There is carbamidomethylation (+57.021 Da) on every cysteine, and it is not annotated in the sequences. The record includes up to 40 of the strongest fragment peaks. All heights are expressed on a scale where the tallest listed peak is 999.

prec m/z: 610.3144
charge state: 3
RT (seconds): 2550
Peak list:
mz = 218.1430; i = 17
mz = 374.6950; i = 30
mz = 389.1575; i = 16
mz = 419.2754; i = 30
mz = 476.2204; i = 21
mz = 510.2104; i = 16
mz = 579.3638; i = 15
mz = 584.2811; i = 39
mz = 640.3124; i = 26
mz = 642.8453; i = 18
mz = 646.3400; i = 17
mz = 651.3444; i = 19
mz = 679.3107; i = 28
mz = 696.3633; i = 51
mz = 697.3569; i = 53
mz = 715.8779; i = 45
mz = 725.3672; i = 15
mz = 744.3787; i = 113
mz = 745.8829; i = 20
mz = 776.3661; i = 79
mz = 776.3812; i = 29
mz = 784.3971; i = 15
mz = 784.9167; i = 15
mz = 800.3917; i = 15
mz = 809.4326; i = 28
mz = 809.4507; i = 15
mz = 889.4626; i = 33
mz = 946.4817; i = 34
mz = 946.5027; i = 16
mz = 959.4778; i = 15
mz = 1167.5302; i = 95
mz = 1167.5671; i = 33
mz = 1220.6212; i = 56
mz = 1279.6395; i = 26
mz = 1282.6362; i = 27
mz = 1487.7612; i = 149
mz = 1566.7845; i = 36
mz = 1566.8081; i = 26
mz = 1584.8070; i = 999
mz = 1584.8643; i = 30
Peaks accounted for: y6 = 696.3633 | y7 +I = 809.4326 | y8 +H = 946.5027 | y11(2+) +QNL = 651.3444 | y12(2+) +E = 715.8779 | y13 +G = 1487.7612 | y13(2+) = 744.3787 | y14 +P = 1584.8070 | y11-17(2+) = 642.8453 | y14-18 = 1566.7845 | y14-17(2+) = 784.3971 | b11-17 = 1279.6395 | b11-17(2+) = 640.3124
Interpretation: MLPGEQNLHIYDLASK
Est. probability: 0.90
PTMs: none; Chemical formula: C81H129N21O25S; Monoisotopic mass: 1827.9189 Da; Precursor mass error: +1.3 ppm; Matched intensity: 65%; Bond coverage: 7 of 15; Order taken from the database: M1-L2, Q6-L8, Y11-K16

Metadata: The sample analysed here came from Chryseobacterium nematophagum. Sample conditions: material: culture supernatant (secreted proteins); genotype: wild type; time: overnight culture; extract: TCA precipitation. Enzyme: trypsin. The peptides were measured on timsTOF HT.